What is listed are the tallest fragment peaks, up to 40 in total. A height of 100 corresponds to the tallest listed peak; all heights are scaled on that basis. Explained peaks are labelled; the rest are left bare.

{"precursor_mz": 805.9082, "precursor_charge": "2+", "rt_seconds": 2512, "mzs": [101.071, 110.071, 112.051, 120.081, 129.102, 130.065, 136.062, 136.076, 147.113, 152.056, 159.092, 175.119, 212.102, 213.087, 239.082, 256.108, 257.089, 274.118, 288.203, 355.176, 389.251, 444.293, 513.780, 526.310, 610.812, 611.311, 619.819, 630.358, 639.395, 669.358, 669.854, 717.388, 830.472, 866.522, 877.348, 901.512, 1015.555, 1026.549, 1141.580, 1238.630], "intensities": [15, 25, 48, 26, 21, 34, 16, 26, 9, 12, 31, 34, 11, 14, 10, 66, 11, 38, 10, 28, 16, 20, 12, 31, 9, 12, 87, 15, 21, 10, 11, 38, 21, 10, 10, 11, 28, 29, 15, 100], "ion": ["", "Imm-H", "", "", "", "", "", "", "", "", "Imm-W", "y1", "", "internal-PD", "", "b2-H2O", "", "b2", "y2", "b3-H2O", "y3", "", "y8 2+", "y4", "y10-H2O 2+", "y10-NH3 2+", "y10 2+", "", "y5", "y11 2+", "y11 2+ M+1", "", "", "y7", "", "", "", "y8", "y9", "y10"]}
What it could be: {"WSVPDC(cam)NLLHTLR": "99%"}
Elemental formula: C71H111N21O20S
Calculated mass: 1609.8035 Da
Order taken from the database: W1-S2, N7-L8

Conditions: Species of origin: Homo sapiens. The sample: run type: fraction series; strain: MHCC97H; material: cells; health: hepatocellular carcinoma; method: Q Exactive, data-dependent LC-MS/MS. Fragmentation was done with HCD.